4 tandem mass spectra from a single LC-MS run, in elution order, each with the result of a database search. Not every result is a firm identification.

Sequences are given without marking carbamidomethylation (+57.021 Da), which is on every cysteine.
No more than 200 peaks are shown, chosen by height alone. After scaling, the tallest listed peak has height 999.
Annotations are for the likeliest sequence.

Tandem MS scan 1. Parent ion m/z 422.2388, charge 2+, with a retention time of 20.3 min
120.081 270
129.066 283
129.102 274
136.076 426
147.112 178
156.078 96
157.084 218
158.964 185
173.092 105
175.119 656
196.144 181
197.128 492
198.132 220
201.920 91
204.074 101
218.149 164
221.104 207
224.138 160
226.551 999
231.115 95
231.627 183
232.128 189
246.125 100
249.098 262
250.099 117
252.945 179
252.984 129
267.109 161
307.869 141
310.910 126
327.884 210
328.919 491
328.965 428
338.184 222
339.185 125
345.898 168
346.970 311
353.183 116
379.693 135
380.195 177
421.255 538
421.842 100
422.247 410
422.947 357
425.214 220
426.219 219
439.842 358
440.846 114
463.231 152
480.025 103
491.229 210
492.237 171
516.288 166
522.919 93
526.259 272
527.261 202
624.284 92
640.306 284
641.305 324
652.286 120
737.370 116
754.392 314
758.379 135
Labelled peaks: none
Proposed sequence: none found

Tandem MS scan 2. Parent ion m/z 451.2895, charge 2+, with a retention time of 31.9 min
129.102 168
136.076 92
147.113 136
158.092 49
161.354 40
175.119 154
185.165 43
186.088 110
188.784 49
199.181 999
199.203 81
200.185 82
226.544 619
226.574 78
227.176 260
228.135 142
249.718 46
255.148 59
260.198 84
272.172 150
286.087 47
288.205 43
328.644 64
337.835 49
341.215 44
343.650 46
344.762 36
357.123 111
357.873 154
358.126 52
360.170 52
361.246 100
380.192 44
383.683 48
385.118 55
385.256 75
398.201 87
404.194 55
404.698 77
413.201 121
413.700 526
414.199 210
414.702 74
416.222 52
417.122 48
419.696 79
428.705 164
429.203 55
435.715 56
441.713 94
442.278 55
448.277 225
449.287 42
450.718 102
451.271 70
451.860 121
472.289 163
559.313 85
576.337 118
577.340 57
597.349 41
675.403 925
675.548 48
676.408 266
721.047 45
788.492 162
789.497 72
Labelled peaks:
mz,ion
199.18,a2
675.40,y6
676.41,y6 isotope
227.18,b2
448.28,y4
129.10,y1-H2O
788.49,y7
228.14,int. VQ
147.11,y1
576.34,y5
361.25,y3
559.31,y5-NH3
260.20,y2
200.19,a2 isotope
789.50,y7 isotope
577.34,y5 isotope
Proposed sequence: LIVQSTLK - 0.99
Bond coverage: 7 of 7
Residues whose order the peaks leave open: none

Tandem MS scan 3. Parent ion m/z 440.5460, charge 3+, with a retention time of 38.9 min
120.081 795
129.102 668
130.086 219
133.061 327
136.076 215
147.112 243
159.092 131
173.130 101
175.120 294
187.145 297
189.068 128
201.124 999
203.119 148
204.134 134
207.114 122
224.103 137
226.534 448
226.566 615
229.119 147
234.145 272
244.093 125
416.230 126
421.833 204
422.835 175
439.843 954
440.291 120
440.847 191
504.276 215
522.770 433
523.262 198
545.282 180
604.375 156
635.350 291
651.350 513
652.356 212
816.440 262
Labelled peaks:
mz,ion
120.08,immonium F
129.10,y1-H2O
522.77,y9 2+
234.15,y2
816.44,y7
147.11,y1
130.09,y1-NH3
189.07,b2
Proposed sequence: MGSPMAHNLFSK - 0.90
Bond coverage: 5 of 11
Source protein: 3-hydroxyisobutyrate dehydrogenase (FOMPIDRAFT_1163438, S8E4X5)
Residues whose order the peaks leave open: M1-G2, P4-M5, A6-F10

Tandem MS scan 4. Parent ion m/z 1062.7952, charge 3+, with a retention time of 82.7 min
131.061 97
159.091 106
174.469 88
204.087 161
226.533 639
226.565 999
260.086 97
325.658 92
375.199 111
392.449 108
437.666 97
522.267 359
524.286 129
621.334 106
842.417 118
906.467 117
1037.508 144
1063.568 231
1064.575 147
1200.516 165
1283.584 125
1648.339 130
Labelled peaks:
mz,ion
522.27,y5
1037.51,y10
906.47,y9
375.20,y4
621.33,y6
159.09,immonium W
Proposed sequence: MSTASDTAHQGLWMENGSGGMMGDLVFNGGK - 0.60

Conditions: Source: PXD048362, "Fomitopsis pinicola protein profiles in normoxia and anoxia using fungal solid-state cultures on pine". The sample is from Fomitopsis pinicola. The protease used was trypsin. Spectrometer: Orbitrap Exploris 480.